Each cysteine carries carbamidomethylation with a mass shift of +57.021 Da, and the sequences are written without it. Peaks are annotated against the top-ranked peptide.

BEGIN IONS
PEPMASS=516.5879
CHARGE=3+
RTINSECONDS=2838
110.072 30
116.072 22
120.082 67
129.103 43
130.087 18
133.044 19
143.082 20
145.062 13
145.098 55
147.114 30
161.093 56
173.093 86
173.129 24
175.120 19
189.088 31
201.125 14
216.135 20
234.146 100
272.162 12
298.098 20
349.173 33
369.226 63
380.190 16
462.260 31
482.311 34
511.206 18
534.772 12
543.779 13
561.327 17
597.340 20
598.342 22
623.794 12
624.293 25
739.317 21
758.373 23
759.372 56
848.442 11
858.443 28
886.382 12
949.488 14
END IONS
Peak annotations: 110.072 [imm. H]; 129.103 [y1-H2O+]; 130.087 [y1-NH3+]; 133.044 [imm. C(cam)]; 147.114 [y1+]; 161.093 [a2+]; 189.088 [b2+]; 216.135 [y2-H2O+]; 234.146 [y2+]; 272.162 [y5-H2O++]; 349.173 [y3+]; 462.260 [y4+]; 534.772 [y10-H2O++]; 543.779 [y10++]; 561.327 [y5+]; 623.794 [y11++]; 848.442 [y8+]; 886.382 [b8+]; 949.488 [y9+]
Sequences that fit:
#1 TSLCHTDATVIDSK (99%)
Mods: only the fixed ones
Elemental formula: C63H106N18O25S
Share of listed intensity explained: 44%
Backbone bonds with an ion: 11 of 13
Protein: All-trans-retinol dehydrogenase [NAD(+)] ADH4 (ADH4, P08319)
Protein positions: 44-57
Order not shown by the fragments: T1-S2, D7-A8

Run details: The sample was obtained from Homo sapiens. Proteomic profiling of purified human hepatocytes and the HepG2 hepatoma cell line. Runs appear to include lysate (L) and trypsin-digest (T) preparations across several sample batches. Experimental condition: method: Q Exactive, LC-MS/MS. How were the ions fragmented? By HCD.